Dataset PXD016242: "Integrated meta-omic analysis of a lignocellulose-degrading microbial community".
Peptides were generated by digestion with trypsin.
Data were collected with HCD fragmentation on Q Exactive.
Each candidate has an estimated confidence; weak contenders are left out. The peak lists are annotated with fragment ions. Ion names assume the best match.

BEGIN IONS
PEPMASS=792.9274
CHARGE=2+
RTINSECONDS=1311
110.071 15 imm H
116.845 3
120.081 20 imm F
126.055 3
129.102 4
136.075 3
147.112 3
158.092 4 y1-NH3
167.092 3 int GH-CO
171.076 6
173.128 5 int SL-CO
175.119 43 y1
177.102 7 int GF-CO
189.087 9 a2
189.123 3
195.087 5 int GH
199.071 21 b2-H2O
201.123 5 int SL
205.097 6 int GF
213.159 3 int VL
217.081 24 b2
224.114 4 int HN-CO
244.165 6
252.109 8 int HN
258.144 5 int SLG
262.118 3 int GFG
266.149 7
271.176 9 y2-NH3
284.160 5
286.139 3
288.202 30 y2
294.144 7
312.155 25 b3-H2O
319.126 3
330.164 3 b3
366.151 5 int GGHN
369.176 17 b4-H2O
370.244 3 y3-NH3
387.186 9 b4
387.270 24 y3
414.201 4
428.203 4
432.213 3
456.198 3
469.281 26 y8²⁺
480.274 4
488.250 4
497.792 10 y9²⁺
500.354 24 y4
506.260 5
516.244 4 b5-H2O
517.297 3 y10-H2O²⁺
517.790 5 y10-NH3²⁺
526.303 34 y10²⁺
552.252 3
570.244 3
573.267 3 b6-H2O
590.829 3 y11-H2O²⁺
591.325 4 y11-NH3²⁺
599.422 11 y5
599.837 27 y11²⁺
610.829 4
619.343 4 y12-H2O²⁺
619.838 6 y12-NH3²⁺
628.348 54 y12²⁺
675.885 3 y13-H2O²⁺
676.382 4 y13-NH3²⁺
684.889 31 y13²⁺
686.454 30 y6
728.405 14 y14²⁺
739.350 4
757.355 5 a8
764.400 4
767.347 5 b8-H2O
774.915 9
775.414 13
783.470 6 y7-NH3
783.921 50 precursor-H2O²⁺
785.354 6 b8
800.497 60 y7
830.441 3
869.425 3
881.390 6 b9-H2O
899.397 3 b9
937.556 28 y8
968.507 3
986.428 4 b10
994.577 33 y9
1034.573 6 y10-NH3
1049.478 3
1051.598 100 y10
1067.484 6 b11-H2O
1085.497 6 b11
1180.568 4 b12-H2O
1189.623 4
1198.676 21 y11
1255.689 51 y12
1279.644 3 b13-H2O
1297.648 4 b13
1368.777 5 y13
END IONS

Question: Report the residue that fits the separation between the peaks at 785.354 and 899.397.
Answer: The distance between the peaks is 114.043, which fits the residue mass of asparagine (N), 114.043.

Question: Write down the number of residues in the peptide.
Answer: 15 residues long.

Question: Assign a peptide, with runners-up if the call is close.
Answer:
  ESLGFGGHNSVLVLR	firm

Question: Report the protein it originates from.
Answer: 3-oxoacyl-[acyl-carrier-protein] synthase 2 (fabF, B5Y774, Coprothermobacter proteolyticus), residues 388 to 402.

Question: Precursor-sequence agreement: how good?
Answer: The error is -1.1 ppm relative to the theoretical m/z of 792.9283.

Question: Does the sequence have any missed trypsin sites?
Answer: No.